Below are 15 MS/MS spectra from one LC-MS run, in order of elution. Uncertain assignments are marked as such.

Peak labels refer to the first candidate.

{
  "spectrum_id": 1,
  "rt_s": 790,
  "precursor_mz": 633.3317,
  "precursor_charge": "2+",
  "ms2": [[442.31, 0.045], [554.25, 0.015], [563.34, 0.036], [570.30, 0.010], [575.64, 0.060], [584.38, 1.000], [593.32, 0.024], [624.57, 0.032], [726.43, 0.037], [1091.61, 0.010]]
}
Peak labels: 442.31 [y4], 570.30 [b3 +[+229.1629]-SRP], 1091.61 [b8], 726.43 [b5-H3PO4], 584.38 [precursor-H3PO4^2], 624.57 [precursor-H2O^2]
Suggested sequence: [+229.1629]-SRPSS[+79.9663]PAVR (confidence 75%); [+229.1629]-SRPS[+79.9663]SPAVR (confidence 10%)
Too few site-determining ions to place the modification firmly.

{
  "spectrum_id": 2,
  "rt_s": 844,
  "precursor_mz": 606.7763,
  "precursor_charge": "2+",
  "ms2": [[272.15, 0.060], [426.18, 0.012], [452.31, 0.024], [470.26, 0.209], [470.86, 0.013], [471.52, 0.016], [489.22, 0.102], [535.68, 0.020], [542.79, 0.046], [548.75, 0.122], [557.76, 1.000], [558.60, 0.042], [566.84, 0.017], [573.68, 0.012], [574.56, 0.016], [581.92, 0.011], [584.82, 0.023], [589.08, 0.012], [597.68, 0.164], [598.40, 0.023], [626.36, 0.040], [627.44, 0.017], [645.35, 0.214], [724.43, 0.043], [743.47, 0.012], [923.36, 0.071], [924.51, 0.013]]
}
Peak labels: 272.15 [y2 +PR], 470.26 [y4 +PT], 724.43 [y6 +SS[+79.9663]], 489.22 [b3 +[+229.1629]-GSD], 452.31 [y4-H2O], 626.36 [y6-H3PO4], 645.35 [b5-H3PO4], 923.36 [b7-H2O], 557.76 [precursor-H3PO4^2], 597.68 [precursor-H2O^2], 627.44 [y6-H3PO4 isotope], 924.51 [b7-H2O isotope]
Suggested sequence: [+229.1629]-GSDSS[+79.9663]PTPR (confidence 65%); [+229.1629]-GSDS[+79.9663]SPTPR (confidence 20%)
Too few site-determining ions to place the modification firmly.

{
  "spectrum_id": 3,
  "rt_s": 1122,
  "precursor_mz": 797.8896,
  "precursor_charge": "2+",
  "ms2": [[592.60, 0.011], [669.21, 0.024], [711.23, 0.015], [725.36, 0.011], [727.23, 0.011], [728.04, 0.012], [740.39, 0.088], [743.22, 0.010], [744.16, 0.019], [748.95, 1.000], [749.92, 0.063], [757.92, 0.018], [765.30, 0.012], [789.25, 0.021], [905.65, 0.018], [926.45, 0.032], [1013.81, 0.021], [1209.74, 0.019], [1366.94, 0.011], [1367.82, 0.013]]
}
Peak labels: 1209.74 [b8-H3PO4], 748.95 [precursor-H3PO4^2]
Suggested sequence: [+229.1629]-RHS[+79.9663]MQTEQIR (confidence 85%); [+229.1629]-RHSMQT[+79.9663]EQIR (confidence 5%)
Too few site-determining ions to place the modification firmly.
Modifications: a TMT 6/10/11-plex tag on the N-terminus and phosphorylation on S3

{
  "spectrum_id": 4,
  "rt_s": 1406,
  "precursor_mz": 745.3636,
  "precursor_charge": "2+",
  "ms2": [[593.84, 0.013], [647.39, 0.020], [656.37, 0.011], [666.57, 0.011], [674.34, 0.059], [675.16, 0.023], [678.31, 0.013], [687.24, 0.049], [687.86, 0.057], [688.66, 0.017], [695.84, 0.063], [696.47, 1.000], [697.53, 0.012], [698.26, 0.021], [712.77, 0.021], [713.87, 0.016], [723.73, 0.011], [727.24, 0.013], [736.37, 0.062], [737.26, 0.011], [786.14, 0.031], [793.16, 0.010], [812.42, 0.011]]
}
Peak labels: 696.47 [precursor-H3PO4^2], 736.37 [precursor-H2O^2]
Suggested sequence: [+229.1629]-TTSRES[+79.9663]SLSGR (confidence 15%); [+229.1629]-TTSRESS[+79.9663]LSGR (confidence 15%); [+229.1629]-TTSRESSLS[+79.9663]GR (confidence 10%); [+229.1629]-TTS[+79.9663]RESSLSGR (confidence 10%)
Too few site-determining ions to place the modification firmly.

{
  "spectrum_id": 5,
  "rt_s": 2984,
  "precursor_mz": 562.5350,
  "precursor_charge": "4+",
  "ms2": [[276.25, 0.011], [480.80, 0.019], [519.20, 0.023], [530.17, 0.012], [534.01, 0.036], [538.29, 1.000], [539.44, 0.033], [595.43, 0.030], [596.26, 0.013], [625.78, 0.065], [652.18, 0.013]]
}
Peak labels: 538.29 [precursor-H3PO4^4]
Suggested sequence: [+229.1629]-SK[+229.1629]EEQELHDIHS[+79.9663]TR (confidence 70%); [+229.1629]-SK[+229.1629]EEQELHDIHST[+79.9663]R (confidence 10%); [+229.1629]-S[+79.9663]K[+229.1629]EEQELHDIHSTR (confidence 5%)
Too few site-determining ions to place the modification firmly.

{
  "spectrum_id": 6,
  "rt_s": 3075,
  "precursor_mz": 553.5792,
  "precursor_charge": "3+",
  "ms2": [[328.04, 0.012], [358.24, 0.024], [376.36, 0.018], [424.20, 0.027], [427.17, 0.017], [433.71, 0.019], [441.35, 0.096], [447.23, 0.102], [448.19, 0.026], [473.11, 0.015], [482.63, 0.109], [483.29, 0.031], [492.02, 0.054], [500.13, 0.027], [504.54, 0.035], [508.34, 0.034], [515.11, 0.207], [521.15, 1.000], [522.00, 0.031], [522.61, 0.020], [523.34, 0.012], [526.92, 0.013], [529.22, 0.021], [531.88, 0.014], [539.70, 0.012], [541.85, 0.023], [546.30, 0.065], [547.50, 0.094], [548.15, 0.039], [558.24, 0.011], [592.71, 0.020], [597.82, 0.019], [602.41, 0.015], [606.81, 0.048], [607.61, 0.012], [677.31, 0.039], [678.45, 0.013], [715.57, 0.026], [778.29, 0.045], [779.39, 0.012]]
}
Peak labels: 447.23 [y4], 546.30 [y5 +V], 677.31 [y6 +M], 778.29 [y7 +T], 441.35 [b5^2], 606.81 [b8^2 +TMV], 529.22 [y5-NH3], 482.63 [b6-H2O^2], 508.34 [b7-H3PO4^2], 521.15 [precursor-H3PO4^3], 547.50 [precursor-H2O^3], 448.19 [y4 isotope], 678.45 [y6 isotope], 779.39 [y7 isotope]
Suggested sequence: [+229.1629]-SHS[+79.9663]METMVGSQR (confidence 55%); [+229.1629]-S[+79.9663]HSMETMVGSQR (confidence 40%)
Too few site-determining ions to place the modification firmly.

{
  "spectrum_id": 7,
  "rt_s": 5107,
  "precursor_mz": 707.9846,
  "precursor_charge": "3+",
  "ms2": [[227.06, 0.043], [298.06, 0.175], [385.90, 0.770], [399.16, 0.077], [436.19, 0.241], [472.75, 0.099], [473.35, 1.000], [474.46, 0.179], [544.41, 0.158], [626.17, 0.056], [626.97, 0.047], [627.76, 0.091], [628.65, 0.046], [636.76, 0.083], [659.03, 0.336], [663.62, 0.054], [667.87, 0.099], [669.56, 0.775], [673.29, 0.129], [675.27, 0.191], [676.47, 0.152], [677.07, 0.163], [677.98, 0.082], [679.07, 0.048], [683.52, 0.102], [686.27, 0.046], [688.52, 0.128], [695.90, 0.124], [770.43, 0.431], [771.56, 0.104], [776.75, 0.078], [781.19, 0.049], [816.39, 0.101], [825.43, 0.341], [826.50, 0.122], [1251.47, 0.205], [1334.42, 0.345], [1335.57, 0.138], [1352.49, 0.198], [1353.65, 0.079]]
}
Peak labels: 473.35 [y2 +PK[+229.1629]], 544.41 [y3 +A], 673.29 [y4 +E], 770.43 [y5 +P], 385.90 [y5^2], 436.19 [y6^2 +T], 1251.47 [b9], 626.17 [b9^2], 1352.49 [b10 +T], 677.07 [b10^2], 825.43 [b13^2 +PEA], 627.76 [b10-H3PO4^2], 667.87 [b10-H2O^2], 816.39 [b13-H2O^2], 474.46 [y2 isotope], 771.56 [y5 isotope], 1353.65 [b10 isotope]
Suggested sequence: [+229.1629]-TAS[+79.9663]EGS[+79.9663]EAETPEAPK[+229.1629] (confidence 70%); [+229.1629]-T[+79.9663]ASEGS[+79.9663]EAETPEAPK[+229.1629] (confidence 15%); [+229.1629]-T[+79.9663]AS[+79.9663]EGSEAETPEAPK[+229.1629] (confidence 5%)
Too few site-determining ions to place the modification firmly.

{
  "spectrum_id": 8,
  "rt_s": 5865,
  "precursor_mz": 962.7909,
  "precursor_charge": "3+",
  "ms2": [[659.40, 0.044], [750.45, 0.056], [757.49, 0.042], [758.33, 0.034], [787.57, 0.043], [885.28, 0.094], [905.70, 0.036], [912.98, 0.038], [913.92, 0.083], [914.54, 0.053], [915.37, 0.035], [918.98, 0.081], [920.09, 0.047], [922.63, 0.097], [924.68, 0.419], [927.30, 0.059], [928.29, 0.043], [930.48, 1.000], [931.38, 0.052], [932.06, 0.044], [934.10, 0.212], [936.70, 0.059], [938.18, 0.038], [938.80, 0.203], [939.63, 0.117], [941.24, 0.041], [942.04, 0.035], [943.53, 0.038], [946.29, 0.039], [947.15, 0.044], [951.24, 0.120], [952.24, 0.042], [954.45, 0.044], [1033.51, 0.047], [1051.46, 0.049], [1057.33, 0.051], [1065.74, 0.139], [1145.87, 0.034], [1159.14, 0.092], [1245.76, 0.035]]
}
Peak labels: 750.45 [y5], 922.63 [y7 +TA], 912.98 [y15^2], 1065.74 [y18^2 +FGT], 1245.76 [y22^2], 757.49 [b5], 918.98 [b15^2], 659.40 [b5-H3PO4], 934.10 [b16-H3PO4^2], 930.48 [precursor-H3PO4^3]
Suggested sequence: [+229.1629]-S[+79.9663]SSADFGTFSTSQSHQTASTVSK[+229.1629] (confidence 35%); [+229.1629]-SSS[+79.9663]ADFGTFSTSQSHQTASTVSK[+229.1629] (confidence 25%); [+229.1629]-SS[+79.9663]SADFGTFSTSQSHQTASTVSK[+229.1629] (confidence 25%)
Too few site-determining ions to place the modification firmly.

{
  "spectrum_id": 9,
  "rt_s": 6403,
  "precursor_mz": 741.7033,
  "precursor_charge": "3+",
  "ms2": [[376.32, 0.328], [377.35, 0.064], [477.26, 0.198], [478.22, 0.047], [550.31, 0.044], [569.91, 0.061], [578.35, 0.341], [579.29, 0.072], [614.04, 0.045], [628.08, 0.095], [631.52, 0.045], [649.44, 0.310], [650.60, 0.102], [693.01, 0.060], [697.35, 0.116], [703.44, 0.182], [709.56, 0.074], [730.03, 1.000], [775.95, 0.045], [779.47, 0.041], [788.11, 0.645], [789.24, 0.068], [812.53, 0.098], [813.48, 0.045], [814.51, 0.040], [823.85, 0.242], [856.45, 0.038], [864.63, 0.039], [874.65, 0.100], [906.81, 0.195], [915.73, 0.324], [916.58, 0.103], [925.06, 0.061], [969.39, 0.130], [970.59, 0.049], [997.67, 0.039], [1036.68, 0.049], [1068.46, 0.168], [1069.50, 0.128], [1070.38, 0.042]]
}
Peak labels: 376.32 [y1 +K[+229.1629]], 477.26 [y2 +T], 578.35 [y3 +T], 649.44 [y4 +A], 812.53 [y5 +Y], 997.67 [y7 +GQ], 628.08 [y10^2 +VGT], 969.39 [b7], 1068.46 [b8 +V], 788.11 [b13^2], 823.85 [b14^2 +A], 697.35 [b12-H2O^2], 915.73 [b16-H2O^2], 377.35 [y1 isotope], 478.22 [y2 isotope], 579.29 [y3 isotope], 650.60 [y4 isotope], 813.48 [y5 isotope], 1069.50 [b8 isotope]
Suggested sequence: [+229.1629]-DSVS[+79.9663]AAEVGTGQYATTK[+229.1629] (confidence 60%); [+229.1629]-DS[+79.9663]VSAAEVGTGQYATTK[+229.1629] (confidence 40%)
Too few site-determining ions to place the modification firmly.

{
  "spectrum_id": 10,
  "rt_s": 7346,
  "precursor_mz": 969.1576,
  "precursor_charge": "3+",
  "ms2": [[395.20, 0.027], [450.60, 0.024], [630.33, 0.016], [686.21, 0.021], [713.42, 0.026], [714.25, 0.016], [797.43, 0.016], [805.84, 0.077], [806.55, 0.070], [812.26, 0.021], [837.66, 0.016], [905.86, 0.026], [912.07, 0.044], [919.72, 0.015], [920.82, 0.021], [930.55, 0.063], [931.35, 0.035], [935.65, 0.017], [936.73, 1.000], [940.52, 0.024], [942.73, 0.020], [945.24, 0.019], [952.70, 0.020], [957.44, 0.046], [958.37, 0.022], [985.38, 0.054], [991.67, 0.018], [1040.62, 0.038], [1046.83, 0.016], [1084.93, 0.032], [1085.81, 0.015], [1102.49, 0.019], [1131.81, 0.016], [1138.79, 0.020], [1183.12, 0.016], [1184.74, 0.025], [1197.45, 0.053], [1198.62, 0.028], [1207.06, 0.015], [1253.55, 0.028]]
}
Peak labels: 985.38 [y9], 1197.45 [y11 +PD], 1184.74 [b10], 812.26 [y13-H3PO4^2], 713.42 [b5-H2O], 805.84 [b12-H3PO4^2], 912.07 [b14-H3PO4^2], 936.73 [precursor-H3PO4^3], 714.25 [b5-H2O isotope], 1198.62 [y11 isotope]
Suggested sequence: [+229.1629]-LSSLTAPVGEK[+229.1629]S[+79.9663]PDSTSPSYSTR (confidence 90%)
Modifications: a TMT 6/10/11-plex tag on the N-terminus, a TMT 6/10/11-plex tag on K11 and phosphorylation on S12

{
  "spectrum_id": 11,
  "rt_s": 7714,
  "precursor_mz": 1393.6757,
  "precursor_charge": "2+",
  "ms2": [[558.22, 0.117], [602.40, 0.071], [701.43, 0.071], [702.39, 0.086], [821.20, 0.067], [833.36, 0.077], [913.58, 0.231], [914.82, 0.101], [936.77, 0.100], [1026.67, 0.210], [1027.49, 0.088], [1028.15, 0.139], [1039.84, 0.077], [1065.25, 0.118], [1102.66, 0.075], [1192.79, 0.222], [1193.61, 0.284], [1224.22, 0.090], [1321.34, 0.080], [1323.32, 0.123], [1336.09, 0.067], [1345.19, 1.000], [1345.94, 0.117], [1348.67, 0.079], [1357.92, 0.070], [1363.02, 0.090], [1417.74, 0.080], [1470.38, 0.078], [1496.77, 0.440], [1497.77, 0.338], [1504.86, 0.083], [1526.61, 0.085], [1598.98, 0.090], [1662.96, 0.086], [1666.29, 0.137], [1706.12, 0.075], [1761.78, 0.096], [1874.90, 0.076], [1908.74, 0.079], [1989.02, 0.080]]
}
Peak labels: 833.36 [y8], 1496.77 [y15], 1989.02 [y19], 602.40 [b4], 701.43 [b5 +V], 913.58 [b7 +PD], 1026.67 [b8 +L], 1662.96 [y17-H3PO4], 1192.79 [b10-H3PO4], 1027.49 [b8 isotope], 1497.77 [y15 isotope]
Suggested sequence: [+229.1629]-AAETVPDLPS[+79.9663]PPTEAPAPASNTSTR (confidence 85%)
Modifications: a TMT 6/10/11-plex tag on the N-terminus and phosphorylation on S10

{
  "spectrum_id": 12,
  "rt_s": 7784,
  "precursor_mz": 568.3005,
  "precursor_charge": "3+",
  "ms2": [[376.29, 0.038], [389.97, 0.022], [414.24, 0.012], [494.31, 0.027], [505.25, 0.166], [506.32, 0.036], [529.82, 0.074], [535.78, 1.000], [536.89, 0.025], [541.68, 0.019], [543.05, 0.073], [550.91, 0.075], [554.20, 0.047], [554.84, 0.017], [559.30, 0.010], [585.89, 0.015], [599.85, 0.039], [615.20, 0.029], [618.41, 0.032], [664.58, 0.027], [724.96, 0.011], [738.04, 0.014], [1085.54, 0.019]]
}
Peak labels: 376.29 [y1 +K[+229.1629]], 505.25 [y2 +E], 618.41 [y3 +I], 389.97 [y4^2 +C[+57.0215]], 1085.54 [b7], 599.85 [b8^2 +I], 664.58 [b9^2 +E], 494.31 [b7-H3PO4^2], 550.91 [b8-H3PO4^2], 615.20 [b9-H3PO4^2], 535.78 [precursor-H3PO4^3], 506.32 [y2 isotope]
Suggested sequence: [+229.1629]-LSLS[+79.9663]TNC[+57.0215]IEK[+229.1629] (confidence 35%); [+229.1629]-LS[+79.9663]LSTNC[+57.0215]IEK[+229.1629] (confidence 30%); [+229.1629]-LSLST[+79.9663]NC[+57.0215]IEK[+229.1629] (confidence 30%)
Too few site-determining ions to place the modification firmly.

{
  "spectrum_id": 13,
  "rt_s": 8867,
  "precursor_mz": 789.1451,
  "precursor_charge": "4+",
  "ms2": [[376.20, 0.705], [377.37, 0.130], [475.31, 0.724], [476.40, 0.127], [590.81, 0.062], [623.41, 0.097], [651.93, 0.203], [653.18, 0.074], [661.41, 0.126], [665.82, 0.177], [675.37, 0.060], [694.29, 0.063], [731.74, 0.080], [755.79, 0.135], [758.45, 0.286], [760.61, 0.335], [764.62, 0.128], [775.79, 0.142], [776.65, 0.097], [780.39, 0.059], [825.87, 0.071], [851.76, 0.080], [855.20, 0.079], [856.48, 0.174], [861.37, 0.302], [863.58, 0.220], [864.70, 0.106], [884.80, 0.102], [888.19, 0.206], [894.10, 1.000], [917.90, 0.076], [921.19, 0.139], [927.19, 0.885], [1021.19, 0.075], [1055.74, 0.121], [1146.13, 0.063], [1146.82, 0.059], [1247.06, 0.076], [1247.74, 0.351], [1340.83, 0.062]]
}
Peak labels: 376.20 [y1 +K[+229.1629]], 475.31 [y2 +V], 661.41 [y3 +W], 863.58 [y5 +SD], 1021.19 [b14^2], 1146.13 [b16^2 +SY], 1247.06 [b18^2 +SD], 856.48 [b11-H3PO4^2], 1055.74 [b15-H2O^2], 1340.83 [b20-H3PO4^2], 884.80 [y13^2 or b12-H3PO4^2], 764.62 [precursor-H3PO4^4], 377.37 [y1 isotope], 476.40 [y2 isotope], 864.70 [y5 isotope]
Suggested sequence: [+229.1629]-K[+229.1629]VAELEEEQS[+79.9663]QGSSSYSDWVK[+229.1629] (confidence 35%); [+229.1629]-K[+229.1629]VAELEEEQSQGSS[+79.9663]SYSDWVK[+229.1629] (confidence 20%); [+229.1629]-K[+229.1629]VAELEEEQSQGSSS[+79.9663]YSDWVK[+229.1629] (confidence 15%); [+229.1629]-K[+229.1629]VAELEEEQSQGS[+79.9663]SSYSDWVK[+229.1629] (confidence 15%)
Too few site-determining ions to place the modification firmly.

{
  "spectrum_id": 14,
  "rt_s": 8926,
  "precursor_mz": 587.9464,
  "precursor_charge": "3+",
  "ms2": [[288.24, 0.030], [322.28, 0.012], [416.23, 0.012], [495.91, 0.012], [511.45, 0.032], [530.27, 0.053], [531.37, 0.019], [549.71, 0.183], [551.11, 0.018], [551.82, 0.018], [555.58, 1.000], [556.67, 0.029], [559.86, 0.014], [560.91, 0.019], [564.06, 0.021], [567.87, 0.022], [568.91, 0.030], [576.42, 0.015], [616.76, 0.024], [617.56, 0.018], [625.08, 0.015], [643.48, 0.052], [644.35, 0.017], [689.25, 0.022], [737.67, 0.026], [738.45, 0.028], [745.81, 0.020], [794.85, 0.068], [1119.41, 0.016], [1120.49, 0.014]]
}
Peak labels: 288.24 [y2 +LR], 530.27 [y4 +NQ], 643.48 [y5 +L], 1119.41 [b7], 616.76 [b8^2 +L], 737.67 [b10^2 +NQ], 794.85 [b11^2 +L], 511.45 [b7-H3PO4^2], 567.87 [b8-H3PO4^2], 689.25 [b10-H3PO4^2], 555.58 [precursor-H3PO4^3], 531.37 [y4 isotope], 644.35 [y5 isotope], 1120.49 [b7 isotope]
Suggested sequence: [+229.1629]-DYLS[+79.9663]DSELNQLR (confidence 60%); [+229.1629]-DYLSDS[+79.9663]ELNQLR (confidence 20%); [+229.1629]-DY[+79.9663]LSDSELNQLR (confidence 10%)
Too few site-determining ions to place the modification firmly.

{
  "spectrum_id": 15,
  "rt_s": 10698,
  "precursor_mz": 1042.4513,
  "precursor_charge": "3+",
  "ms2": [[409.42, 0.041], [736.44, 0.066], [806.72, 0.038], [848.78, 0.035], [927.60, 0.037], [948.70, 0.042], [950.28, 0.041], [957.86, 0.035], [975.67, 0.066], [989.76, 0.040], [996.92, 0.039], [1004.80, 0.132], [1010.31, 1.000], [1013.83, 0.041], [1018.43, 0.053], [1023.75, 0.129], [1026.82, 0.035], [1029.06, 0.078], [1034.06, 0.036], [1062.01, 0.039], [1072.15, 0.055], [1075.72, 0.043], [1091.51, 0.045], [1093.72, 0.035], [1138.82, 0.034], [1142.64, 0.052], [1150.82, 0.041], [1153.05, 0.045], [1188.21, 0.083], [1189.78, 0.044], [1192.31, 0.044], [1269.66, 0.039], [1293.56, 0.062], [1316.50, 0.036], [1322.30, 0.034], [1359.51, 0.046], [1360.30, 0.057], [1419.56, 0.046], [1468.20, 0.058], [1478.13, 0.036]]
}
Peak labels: 409.42 [y3 +FSR], 1023.75 [y17^2], 1189.78 [y20^2 +MSI]
Suggested sequence: [+229.1629]-SEQSSMSIEFGQES[+79.9663]PEHSLAMDFSR (confidence 30%); [+229.1629]-SEQSSMSIEFGQESPEHS[+79.9663]LAMDFSR (confidence 15%); [+229.1629]-SEQSSMSIEFGQESPEHSLAMDFS[+79.9663]R (confidence 5%)
Too few site-determining ions to place the modification firmly.

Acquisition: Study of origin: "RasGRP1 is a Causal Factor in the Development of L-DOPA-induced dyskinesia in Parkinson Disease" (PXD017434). The sample derives from Mus musculus. Sample conditions: material: striatum; treatment: L-DOPA; extract: phosphopeptide enrichment (Fe-NTA). Digested with trypsin. Precursors were fragmented using CID; instrument: Orbitrap Fusion. Expect fragment mass errors of up to 0.5 m/z.